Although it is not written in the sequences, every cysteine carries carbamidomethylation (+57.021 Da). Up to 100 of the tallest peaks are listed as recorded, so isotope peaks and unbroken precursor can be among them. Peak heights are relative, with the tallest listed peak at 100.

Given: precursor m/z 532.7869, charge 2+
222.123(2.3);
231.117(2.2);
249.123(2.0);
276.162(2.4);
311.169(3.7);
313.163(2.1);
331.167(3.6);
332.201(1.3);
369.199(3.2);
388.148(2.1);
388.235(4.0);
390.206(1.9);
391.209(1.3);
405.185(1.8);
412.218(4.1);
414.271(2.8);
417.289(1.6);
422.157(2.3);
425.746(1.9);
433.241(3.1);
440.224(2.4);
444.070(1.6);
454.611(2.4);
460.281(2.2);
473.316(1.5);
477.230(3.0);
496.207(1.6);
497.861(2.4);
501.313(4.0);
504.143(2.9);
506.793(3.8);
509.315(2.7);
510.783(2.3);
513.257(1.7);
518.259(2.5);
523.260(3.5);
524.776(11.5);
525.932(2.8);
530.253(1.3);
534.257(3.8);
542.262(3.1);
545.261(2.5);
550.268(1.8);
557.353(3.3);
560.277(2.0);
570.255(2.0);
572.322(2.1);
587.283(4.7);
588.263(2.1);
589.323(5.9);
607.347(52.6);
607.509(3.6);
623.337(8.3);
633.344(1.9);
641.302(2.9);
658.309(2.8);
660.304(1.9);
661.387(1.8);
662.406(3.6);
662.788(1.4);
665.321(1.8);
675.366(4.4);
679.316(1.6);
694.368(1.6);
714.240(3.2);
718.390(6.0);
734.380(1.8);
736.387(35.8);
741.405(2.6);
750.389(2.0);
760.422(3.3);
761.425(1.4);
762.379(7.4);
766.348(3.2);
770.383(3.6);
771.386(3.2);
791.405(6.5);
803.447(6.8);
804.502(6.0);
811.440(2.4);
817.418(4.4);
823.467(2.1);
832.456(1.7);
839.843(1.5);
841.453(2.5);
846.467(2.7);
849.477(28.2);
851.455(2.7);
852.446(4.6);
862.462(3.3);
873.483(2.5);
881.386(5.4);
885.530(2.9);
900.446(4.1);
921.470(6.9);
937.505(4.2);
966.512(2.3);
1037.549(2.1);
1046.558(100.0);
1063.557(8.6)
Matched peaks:
y5: 607.347
y6: 736.387
y7: 849.477
y6-18: 718.390
y5-18: 589.323
b5-18: 587.283
b8-18: 900.446
b3-18: 311.169
b6-18: 658.309
y4: 460.281
b5-17: 588.263
y7-17: 832.456
Sequences that fit: {"QSLEFALEK": "95%"}
Modified residues: none
Molecular formula: C48H77N11O16
Precursor error: +4.0 ppm
Share of listed intensity explained: 29%
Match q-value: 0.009
Order not shown by the fragments: Q1-S2, A6-K9

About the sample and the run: This sample is of Phytophthora nicotianae origin. Sample conditions: material: zoospore flagella membrane fraction; time: zoospore stage; medium: V8 liquid medium, then 2% water agar for 7 days, zoospores released in water; extract: membrane-enriched (Mem-PER), SDS-PAGE gel band in-gel tryptic digest. The proteins underwent trypsin digestion. Data were collected on timsTOF Pro.